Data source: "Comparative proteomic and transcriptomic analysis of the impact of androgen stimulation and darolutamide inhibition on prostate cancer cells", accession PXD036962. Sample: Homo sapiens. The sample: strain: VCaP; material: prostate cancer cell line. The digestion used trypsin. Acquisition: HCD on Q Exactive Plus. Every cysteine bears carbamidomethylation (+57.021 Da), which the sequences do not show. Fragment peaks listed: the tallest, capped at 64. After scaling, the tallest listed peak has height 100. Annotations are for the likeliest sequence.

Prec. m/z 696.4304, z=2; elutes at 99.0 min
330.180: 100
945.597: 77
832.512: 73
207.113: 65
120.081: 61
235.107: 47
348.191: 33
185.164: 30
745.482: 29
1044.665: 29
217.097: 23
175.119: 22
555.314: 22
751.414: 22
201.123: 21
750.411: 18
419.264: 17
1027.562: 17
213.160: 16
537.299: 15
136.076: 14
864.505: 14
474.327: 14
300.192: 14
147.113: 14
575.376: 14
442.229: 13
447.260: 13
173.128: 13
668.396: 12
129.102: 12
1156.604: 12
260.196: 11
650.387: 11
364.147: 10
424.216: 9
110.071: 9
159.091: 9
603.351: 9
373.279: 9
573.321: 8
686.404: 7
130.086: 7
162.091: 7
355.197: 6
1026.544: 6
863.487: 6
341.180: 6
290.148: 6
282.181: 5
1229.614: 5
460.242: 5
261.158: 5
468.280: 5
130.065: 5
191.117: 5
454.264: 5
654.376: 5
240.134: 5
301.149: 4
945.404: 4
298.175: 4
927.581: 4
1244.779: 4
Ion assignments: y1 (147.113), y2 (260.196), y3 (373.279), y4 (474.327), y5 (575.376), y7 (745.482), y8 (832.512), y9 (945.597), y10 (1044.665), y12 (1244.779), b2 (235.107), b3 (348.191), b4 (447.260), y1-H2O (129.102), y1-NH3 (130.086), y9-H2O (927.581), b2-H2O (217.097), b3-H2O (330.180), a2 (207.113), a4 (419.264), int SL-CO (173.128), int LV-CO (185.164), int SL (201.123), int LV (213.160), int SLV-H2O (282.181), int SLV (300.192), imm F (120.081)
Candidates:
#1 FSLVISGLTTILK 0.99
Molecular formula: C66H114N14O18
Theoretical neutral mass: 1390.8436 Da
Bond coverage: 11 of 12
Protein match: Neurofibromin (NF1, P21359)
Species: Homo sapiens
Neutral mass: 1390.846 Da
Stretches of unproven order: G7-L8